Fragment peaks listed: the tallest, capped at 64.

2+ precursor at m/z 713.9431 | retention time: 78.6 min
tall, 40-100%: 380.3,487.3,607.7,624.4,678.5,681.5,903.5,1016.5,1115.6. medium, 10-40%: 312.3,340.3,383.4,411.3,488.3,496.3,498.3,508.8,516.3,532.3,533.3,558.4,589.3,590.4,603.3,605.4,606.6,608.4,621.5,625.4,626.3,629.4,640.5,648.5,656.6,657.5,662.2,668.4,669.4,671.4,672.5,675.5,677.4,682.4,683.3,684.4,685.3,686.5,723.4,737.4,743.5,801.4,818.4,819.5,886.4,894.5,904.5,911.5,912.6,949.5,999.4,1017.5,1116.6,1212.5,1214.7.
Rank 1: LVVVLC(+57.02)NLK(+8.01)PQK(+8.01) (prob. 99%)
PTMs: carbamidomethylation on C6, a heavy SILAC label on K9 and a heavy SILAC label on K12; Molecular formula: C52[13C]12H115N13[15N]4O16S; Bonds covered: 8 of 11; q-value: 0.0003; From protein: Tyrosine--tRNA ligase, cytoplasmic (YARS1, P54577); Residues: 419-430; Taxon: Homo sapiens; Measured neutral mass: 1425.872 Da
Assigned peaks: 380.3: y3, 516.3: y4, 629.4: y5, 743.5: y6, 903.5: y7, 1016.5: y8, 508.8: y8^2+, 1115.6: y9, 558.4: y9^2+, 1214.7: y10, 607.7: y10^2+, 312.3: b3, 411.3: b4, 684.4: b6, 911.5: b8, 498.3: y4-H2O, 886.4: y7-NH3, 894.5: b8-NH3, 383.4: a4, 496.3: a5, 685.3: b6 13C, 904.5: y7 13C, 1017.5: y8 13C, 1116.6: y9 13C

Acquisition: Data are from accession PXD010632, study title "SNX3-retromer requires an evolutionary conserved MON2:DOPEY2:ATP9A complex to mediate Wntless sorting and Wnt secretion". Sample: Homo sapiens. Conditions of this sample: strain: RPE-1; material: cell lysate; extract: GFP nanotrap immunoprecipitation; silac channels: GFP (light), GFP-SNX3 (medium), GFP-SNX12 (heavy). Cleavage enzyme: trypsin. Fragmentation: CID; instrument: LTQ Orbitrap Velos. Expect fragment mass errors of up to 0.5 m/z.